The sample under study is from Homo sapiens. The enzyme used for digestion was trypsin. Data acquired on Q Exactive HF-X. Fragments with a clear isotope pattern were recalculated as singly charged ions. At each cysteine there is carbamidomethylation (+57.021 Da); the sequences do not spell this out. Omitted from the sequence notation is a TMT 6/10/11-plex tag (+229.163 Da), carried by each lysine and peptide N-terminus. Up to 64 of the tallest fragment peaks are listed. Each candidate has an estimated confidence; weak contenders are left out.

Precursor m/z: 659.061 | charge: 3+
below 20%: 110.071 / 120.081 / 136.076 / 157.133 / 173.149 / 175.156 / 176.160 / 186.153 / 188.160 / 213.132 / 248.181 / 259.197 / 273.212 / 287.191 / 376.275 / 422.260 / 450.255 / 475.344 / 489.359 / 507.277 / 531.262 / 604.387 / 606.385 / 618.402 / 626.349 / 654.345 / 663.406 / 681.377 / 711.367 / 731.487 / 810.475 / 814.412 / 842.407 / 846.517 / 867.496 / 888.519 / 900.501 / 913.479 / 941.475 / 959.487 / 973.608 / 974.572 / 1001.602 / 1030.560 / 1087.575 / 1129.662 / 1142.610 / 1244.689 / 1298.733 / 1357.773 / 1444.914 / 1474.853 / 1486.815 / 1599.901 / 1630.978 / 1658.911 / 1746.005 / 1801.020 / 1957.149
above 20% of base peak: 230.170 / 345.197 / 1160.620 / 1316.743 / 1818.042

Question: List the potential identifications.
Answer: N[+0.9840]GEKLQDLELK
Est. probability: 99%

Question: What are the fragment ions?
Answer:
mz,ion
376.28,y(1)
489.36,y(2)
618.40,y(3)
731.49,y(4)
846.52,y(5)
974.57,y(6)
1444.91,y(8)
1630.98,y(10)
345.20,b(1)
531.26,b(3)
888.52,b(4)
1001.60,b(5)
1129.66,b(6)
1244.69,b(7)
1357.77,b(8)
1486.82,b(9)
1599.90,b(10)
973.61,a(5)
230.17,whole tag

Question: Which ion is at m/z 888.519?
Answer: m/z 888.519 represents b(4), namely the first 4 residues (NGEK), charge 1+.

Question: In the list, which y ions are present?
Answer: y1, y2, y3, y4, y5, y6, y8 and y10.